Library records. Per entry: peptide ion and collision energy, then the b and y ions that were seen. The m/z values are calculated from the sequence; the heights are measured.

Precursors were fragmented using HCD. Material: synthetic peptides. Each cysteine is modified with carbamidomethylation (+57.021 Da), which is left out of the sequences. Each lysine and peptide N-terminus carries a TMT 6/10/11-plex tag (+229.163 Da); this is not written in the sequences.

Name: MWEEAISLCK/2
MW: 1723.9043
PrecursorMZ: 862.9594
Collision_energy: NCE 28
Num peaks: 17
361.21 76 b1
376.28 43 y1
536.31 51 y2
547.29 32 b2
649.39 26 y3
676.33 44 b3
736.42 100 y4
805.38 50 b4
849.51 45 y5
876.41 57 b5
920.54 44 y6
989.50 55 b6
1049.59 23 y7
1076.53 15 b7
1178.63 16 y8
1189.61 9 b8
1364.71 24 y9

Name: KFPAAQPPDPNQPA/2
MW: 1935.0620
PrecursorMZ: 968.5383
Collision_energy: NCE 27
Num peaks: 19
187.11 19 y2
315.17 3 y3
526.26 27 y5
587.43 13 b1
599.87 7 b7^2+
705.91 63 b9^2+
734.50 19 b2
738.34 4 y7
754.44 3 b10^2+
811.46 15 b11^2+
835.39 81 y8
875.49 56 b12^2+
902.59 9 b4
973.62 22 b5
1101.68 100 b6
1198.73 2 b7
1202.58 2 y12
1410.81 22 b9
1621.91 1 b11

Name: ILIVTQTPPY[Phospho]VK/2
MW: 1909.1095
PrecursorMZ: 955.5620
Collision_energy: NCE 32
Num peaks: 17
343.25 34 b1
376.28 32 y1
456.34 46 b2
475.34 8 y2
569.42 54 b3
668.49 38 b4
718.37 2 y3
769.54 16 b5
815.43 10 y4
897.60 19 b6
912.48 100 y5
998.64 39 b7
1013.53 16 y6
1242.63 10 y8
1341.70 6 y9
1454.79 3 y10
1567.87 2 y11

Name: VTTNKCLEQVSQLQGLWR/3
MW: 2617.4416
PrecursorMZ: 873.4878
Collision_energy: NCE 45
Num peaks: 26
175.12 100 y1
329.24 77 b1
361.20 22 y2
430.29 38 b2
474.28 7 y3
501.82 22 b5^2+
531.30 31 y4
581.84 35 b6^2+
638.38 21 b7^2+
645.38 27 b4
659.36 18 y5
702.90 56 b8^2+
766.93 59 b9^2+
772.45 23 y6
816.46 18 b10^2+
859.98 11 b11^2+
900.51 13 y7
924.01 7 b12^2+
980.55 4 b13^2+
987.54 45 y8
1086.61 24 y9
1214.66 28 y10
1343.71 18 y11
1404.79 5 b8
1456.79 9 y12
1616.82 7 y13

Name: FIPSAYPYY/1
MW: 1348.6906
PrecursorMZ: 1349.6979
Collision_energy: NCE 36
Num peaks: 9
345.14 5 y2
377.24 100 b1
442.20 7 y3
490.32 63 b2
587.38 2 b3
605.26 1 y4
674.41 23 b4
745.44 16 b5
908.51 4 b6

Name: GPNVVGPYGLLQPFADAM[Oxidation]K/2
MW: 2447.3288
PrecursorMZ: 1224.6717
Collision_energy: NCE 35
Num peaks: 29
287.19 16 b1
376.28 37 y1
384.24 3 b2
498.29 37 b3
523.31 7 y2
594.35 25 y3
597.36 100 b4
696.42 98 b5
709.38 7 y4
753.45 46 b6
780.41 6 y5
850.50 2 b7
927.48 1 y6
1013.56 16 b8
1024.53 34 y7
1070.58 24 b9
1152.59 6 y8
1183.67 33 b10
1265.68 5 y9
1296.75 30 b11
1378.76 1 y10
1424.81 43 b12
1435.78 4 y11
1668.93 2 b14
1695.90 4 y13
1739.97 3 b15
1752.92 9 y14
1855.00 10 b16
1926.03 2 b17

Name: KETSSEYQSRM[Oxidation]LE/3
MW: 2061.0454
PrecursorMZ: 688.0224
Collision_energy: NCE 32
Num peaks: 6
358.74 50 b2^2+
409.26 25 b3^2+
452.78 25 b4^2+
560.82 100 b6^2+
642.35 50 b7^2+
706.38 75 b8^2+

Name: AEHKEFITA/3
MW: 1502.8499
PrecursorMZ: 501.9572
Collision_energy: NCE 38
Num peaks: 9
191.10 28 y2
284.16 46 b3^2+
301.21 6 b1
430.25 31 b2
462.79 33 b4^2+
527.31 100 b5^2+
567.31 4 b3
600.84 70 b6^2+
657.38 9 b7^2+

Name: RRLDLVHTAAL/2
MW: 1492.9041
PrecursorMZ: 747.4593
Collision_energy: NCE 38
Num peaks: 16
132.10 7 y1
203.14 17 y2
375.22 4 y4
442.29 29 b5^2+
491.82 30 b6^2+
512.28 34 y5
542.37 16 b2
560.35 93 b7^2+
610.87 46 b8^2+
646.39 100 b9^2+
681.91 67 b10^2+
724.44 28 y7
770.48 80 b4
883.57 9 b5
982.64 21 b6
1108.65 8 y10

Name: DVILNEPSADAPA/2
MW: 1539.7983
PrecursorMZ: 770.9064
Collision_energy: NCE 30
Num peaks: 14
187.11 100 y2
258.14 6 y3
345.20 2 b1
444.27 6 b2
557.35 18 b3
628.29 3 y7
670.43 21 b4
784.48 18 b5
913.52 62 b6
1010.57 1 b7
1097.60 3 b8
1168.64 3 b9
1283.67 17 b10
1354.71 25 b11

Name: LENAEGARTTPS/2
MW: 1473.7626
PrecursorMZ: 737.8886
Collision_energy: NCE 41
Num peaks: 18
203.10 100 y2
304.15 10 y3
343.25 60 b1
472.30 63 b2
535.79 23 b8^2+
561.30 5 y5
586.34 77 b3
632.34 4 y6
636.84 8 b10^2+
657.38 68 b4
689.36 61 y7
786.42 72 b5
818.40 11 y8
843.44 72 b6
889.44 19 y9
914.48 47 b7
1003.48 35 y10
1132.52 33 y11

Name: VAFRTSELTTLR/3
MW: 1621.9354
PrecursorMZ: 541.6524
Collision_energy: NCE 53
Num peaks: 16
175.12 100 y1
288.20 12 y2
329.24 67 b1
352.23 5 b4^2+
389.25 9 y3
400.28 76 b2
402.75 1 b5^2+
446.27 8 b6^2+
490.30 12 y4
510.79 19 b7^2+
547.34 17 b3
567.33 2 b8^2+
603.38 10 y5
732.43 3 y6
819.46 7 y7
920.50 4 y8